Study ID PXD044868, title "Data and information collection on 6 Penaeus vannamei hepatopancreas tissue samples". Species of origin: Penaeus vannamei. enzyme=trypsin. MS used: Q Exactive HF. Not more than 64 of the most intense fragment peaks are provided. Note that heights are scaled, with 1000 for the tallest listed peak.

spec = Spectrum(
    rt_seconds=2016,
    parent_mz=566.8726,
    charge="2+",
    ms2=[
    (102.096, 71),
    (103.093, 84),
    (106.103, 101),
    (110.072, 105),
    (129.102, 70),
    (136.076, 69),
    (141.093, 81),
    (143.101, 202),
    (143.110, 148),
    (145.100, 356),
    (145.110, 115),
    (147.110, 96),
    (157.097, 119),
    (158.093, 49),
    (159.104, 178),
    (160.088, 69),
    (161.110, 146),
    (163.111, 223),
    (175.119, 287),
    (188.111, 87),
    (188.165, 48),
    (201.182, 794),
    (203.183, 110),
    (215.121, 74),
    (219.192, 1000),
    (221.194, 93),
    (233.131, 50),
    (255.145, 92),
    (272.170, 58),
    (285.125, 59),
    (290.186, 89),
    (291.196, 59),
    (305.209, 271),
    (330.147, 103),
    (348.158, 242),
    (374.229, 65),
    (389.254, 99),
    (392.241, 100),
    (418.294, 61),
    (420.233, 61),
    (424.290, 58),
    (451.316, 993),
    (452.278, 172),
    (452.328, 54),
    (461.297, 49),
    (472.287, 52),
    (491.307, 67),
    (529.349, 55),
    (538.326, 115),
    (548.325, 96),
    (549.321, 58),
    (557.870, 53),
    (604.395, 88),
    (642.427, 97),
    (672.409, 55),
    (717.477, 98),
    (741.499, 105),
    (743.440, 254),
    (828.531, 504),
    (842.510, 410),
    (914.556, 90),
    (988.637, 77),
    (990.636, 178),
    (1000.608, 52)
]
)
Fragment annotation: 175.119 -> y1, 529.349 -> y5, 642.427 -> y6, 741.499 -> y7, 392.241 -> b1, 491.307 -> b2, 604.395 -> b3, 717.477 -> b4, 158.093 -> y1-NH3, 557.870 -> precursor-H2O^2, 305.209 -> tag ion
Possible sequences:
1. (+304.21)-SVIIVAAR, 90%
Elemental formula: C44[13C]7H93N14[15N]O13
Mass error: +2.1 ppm
Share of listed intensity explained: 13%
Bond coverage: 5 of 7
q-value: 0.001
Protein: Nicastrin (C7M84_005693, A0A423TH14)
Residues: 269-276
Organism: Penaeus vannamei
Order not shown by the fragments: V5-A7